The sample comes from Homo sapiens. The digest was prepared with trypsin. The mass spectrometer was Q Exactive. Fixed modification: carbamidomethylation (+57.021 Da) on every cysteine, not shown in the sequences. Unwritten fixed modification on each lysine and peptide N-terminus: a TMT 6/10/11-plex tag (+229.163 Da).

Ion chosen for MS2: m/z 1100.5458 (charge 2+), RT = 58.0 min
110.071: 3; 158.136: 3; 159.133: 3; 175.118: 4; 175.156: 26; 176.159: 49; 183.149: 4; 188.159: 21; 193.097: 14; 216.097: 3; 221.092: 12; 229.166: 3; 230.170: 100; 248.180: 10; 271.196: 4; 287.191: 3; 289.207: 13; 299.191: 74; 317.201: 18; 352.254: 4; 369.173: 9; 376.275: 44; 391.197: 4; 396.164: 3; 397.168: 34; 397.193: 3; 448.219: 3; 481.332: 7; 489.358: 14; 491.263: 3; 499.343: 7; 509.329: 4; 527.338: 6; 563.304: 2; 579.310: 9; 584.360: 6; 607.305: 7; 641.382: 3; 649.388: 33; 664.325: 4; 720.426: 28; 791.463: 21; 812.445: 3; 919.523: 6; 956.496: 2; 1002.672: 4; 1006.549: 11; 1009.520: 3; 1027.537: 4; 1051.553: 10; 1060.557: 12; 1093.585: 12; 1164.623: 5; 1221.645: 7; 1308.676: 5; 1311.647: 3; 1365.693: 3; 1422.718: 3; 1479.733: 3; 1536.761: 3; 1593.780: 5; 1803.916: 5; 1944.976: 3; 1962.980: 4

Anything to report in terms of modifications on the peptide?
Yes. On the peptide: phosphorylation on S1.

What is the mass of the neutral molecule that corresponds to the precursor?
Neutral mass: 2199.077 Da; formula: (m/z − 1.00728) × 2.

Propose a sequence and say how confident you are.
  S(ph)PLGGGGGSGASSQAACLK [high, 99%]

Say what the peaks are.
mz,ion
216.097,int SGA
230.170,cleaved tag
369.173,a1
376.275,y1
397.168,b1
489.358,y2
509.329,b3-H3PO4
579.310,a3
607.305,b3
649.388,y3
664.325,b4
720.426,y4
791.463,y5
919.523,y6
1006.549,y7
1009.520,b11-H3PO4
1051.553,prec-H3PO4++
1093.585,y8
1164.623,y9
1221.645,y10
1308.676,y11
1311.647,b14-H3PO4
1365.693,y12
1422.718,y13
1479.733,y14
1536.761,y15
1593.780,y16
1803.916,y18

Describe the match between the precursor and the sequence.
The m/z should be 1100.5453 in theory, so the error is +0.4 ppm.

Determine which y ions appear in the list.
y1, y2, y3, y4, y5, y6, y7, y8, y9, y10, y11, y12, y13, y14, y15, y16 and y18.